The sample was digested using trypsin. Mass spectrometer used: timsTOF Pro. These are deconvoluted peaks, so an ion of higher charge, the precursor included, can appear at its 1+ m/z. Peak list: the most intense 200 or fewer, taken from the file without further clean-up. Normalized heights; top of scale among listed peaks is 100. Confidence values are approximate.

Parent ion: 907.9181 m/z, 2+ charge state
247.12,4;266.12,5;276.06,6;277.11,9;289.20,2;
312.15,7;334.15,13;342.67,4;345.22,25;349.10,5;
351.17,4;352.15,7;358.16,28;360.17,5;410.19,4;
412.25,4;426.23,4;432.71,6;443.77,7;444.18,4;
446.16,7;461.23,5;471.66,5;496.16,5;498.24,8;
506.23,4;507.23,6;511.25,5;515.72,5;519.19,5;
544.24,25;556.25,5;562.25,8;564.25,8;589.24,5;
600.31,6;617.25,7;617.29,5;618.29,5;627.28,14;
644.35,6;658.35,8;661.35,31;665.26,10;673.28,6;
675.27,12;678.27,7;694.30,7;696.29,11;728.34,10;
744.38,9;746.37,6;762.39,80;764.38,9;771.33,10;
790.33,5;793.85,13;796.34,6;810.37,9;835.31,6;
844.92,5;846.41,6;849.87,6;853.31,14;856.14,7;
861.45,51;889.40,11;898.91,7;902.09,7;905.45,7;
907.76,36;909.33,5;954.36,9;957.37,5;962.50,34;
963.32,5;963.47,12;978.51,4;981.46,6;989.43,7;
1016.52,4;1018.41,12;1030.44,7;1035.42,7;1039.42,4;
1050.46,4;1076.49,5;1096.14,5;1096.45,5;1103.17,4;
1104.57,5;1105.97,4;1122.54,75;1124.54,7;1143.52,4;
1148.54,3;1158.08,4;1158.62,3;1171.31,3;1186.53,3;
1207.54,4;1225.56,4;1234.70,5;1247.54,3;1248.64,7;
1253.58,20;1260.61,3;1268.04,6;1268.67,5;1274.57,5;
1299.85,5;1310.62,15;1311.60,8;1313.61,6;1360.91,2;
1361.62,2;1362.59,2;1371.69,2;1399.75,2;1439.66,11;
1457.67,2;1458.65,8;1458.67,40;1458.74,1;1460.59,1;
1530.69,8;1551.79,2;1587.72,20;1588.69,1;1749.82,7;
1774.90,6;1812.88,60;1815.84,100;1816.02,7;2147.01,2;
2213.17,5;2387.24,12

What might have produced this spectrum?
{"EVEFGMC[+57.0215]TVTC[+57.0215]GVGIR": 0.99}

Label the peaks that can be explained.
345.22 = y3; 661.35 = y6; 762.39 = y7; 861.45 = y8; 962.50 = y9; 1122.54 = y10; 1253.58 = y11; 627.28 = y11^2; 1310.62 = y12; 1457.67 = y13; 793.85 = y14^2; 358.16 = b3; 562.25 = b5; 853.31 = b7; 954.36 = b8; 744.38 = y7-H2O; 618.29 = y11-H2O^2; 1439.66 = y13-H2O; 544.24 = b5-H2O; 675.27 = b6-H2O; 835.31 = b7-H2O; 1035.42 = b9-H2O; 898.91 = prec-H2O^2; 349.10 = internal GMC[+57.0215]; 496.16 = internal FGMC[+57.0215]

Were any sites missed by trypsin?
No, none.

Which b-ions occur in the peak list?
b3, b5, b7 and b8.